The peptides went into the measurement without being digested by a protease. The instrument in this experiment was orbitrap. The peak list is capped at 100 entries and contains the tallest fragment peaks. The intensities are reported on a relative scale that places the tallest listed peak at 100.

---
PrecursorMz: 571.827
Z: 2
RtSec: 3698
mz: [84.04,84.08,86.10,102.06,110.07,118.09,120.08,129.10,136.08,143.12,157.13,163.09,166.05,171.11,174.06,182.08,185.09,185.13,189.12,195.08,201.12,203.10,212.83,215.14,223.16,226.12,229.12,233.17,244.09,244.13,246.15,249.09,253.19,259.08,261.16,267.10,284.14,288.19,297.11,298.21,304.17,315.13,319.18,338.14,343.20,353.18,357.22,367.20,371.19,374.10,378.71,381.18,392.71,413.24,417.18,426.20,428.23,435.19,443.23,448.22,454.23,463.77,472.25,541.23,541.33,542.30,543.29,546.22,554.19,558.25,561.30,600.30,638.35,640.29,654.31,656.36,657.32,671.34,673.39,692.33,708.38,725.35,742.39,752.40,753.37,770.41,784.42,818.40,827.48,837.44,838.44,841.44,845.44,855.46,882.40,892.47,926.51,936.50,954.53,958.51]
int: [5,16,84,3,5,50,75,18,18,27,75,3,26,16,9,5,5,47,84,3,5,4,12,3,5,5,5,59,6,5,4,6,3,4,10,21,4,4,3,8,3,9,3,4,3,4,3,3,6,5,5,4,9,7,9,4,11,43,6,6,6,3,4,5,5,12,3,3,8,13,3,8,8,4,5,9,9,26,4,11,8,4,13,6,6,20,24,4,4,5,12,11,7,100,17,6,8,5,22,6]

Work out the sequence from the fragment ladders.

Given a precursor m/z of 571.827 and a charge of 2+, the neutral mass equals 1141.639 Da.

Reading the y ions from the C-terminus, with water plus a proton (19.018) as the start:
y1 118.09: +99.07 = V
y2 189.12: +71.03 = A
y3 288.19: +99.07 = V
y 845.44: +557.25 = an open gap
Mass difference, last y ion to MH+: 297.21 = an open gap

b series from the N-terminal end, starting value H+ (1.007):
b2 185.13: +184.12 = a gap that fits A + L/I (order open)
b3 298.21: +113.08 = L/I
b4 413.24: +115.03 = D
b6 656.36: +243.12 = a gap that fits D + K, or G + W, or R + S (order open)
b7 784.42: +128.06 = Q
b8 855.46: +71.04 = A
b9 954.53: +99.07 = V
Going from the last b ion to the whole peptide (MH+ minus water): 170.11 = a gap that fits A + V, or G + L/I (order open)

Reading, N- to C-terminus: [gap 184.12]LD[gap 243.12]QAVAV (unresolved stretches are given as masses). Leu and Ile weigh the same, so both are written L.

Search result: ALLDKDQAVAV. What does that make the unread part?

Gap 184.12 -> AL (184.121)
Gap 243.12 -> KD (243.122)
Whole peptide: calculated 1141.634 Da, measured 1141.639.

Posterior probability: 99%
Labelled peaks:
855.46	b8
189.12	y2
86.10	Imm-L/I
157.13	a2
118.09	y1
185.13	b2
784.42	b7
954.53	b9
171.11	y2-18
84.08	Imm-K-17
838.44	b8-17
428.23	b8^2+
656.36	b6
315.13	DQA internal
392.71	b7^2+
638.35	b6-18
298.21	b3
413.24	b4
845.44	y8
244.09	DQ internal
443.23	KDQA internal
837.44	b8-18
229.12	LD internal
244.13	DK internal
84.04	Imm-Q-17
201.12	LD-28 internal
288.19	y3
357.22	LDK internal